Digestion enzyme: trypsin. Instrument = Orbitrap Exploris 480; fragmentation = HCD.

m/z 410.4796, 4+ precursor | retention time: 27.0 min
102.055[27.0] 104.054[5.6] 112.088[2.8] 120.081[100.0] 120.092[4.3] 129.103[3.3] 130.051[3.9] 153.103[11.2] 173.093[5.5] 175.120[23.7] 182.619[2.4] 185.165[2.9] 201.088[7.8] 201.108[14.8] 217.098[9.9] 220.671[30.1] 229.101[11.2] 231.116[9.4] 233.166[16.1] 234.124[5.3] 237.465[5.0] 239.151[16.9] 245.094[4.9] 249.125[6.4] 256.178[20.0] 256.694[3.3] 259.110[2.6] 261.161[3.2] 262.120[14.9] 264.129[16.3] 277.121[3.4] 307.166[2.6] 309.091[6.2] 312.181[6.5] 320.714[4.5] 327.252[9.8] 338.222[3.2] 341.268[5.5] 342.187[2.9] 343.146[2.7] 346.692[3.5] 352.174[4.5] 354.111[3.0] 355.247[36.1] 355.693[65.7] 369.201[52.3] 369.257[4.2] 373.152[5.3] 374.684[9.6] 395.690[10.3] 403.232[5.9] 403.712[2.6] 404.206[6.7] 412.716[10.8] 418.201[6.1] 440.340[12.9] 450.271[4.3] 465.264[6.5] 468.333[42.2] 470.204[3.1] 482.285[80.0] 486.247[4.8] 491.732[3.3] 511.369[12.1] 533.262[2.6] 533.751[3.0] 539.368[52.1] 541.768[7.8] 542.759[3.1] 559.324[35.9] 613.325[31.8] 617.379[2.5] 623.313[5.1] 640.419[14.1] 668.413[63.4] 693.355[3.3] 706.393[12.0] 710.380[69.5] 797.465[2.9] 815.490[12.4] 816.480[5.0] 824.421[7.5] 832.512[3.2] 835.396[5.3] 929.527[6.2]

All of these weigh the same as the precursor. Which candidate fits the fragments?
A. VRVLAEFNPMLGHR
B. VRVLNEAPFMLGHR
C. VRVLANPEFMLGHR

Selected: A, VRVLAEFNPMLGHR. Matched b and y ions: 20 for A, 9 for B and 10 for C.

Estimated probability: 99%
Marked peaks:
102.055: imm. E
104.054: imm. M
112.088: imm. R-NH3
120.081: imm. F
173.093: int AE-CO
175.120: y1+
201.088: int AE
201.108: int PM-CO
229.101: int PM
234.124: int FN-CO
237.465: y6+++
239.151: b2-NH3+
249.125: int EF-CO
256.178: b2+
259.110: int EF-H2O
262.120: int FN
277.121: int EF
307.166: y5++
312.181: y2+
327.252: a3+
338.222: b3-NH3+
342.187: int PML
343.146: int NPM
352.174: y3-NH3+
355.247: b3+
355.693: y6++
369.201: y3+
404.206: y7-NH3++
412.716: y7++
465.264: b8++
468.333: b4+
482.285: y4+
486.247: y8++
539.368: b5+
541.768: y9-H2O++
613.325: y5+
640.419: a6+
668.413: b6+
693.355: y6-NH3+
710.380: y6+
797.465: b7-H2O+
815.490: b7+
824.421: y7+
929.527: b8+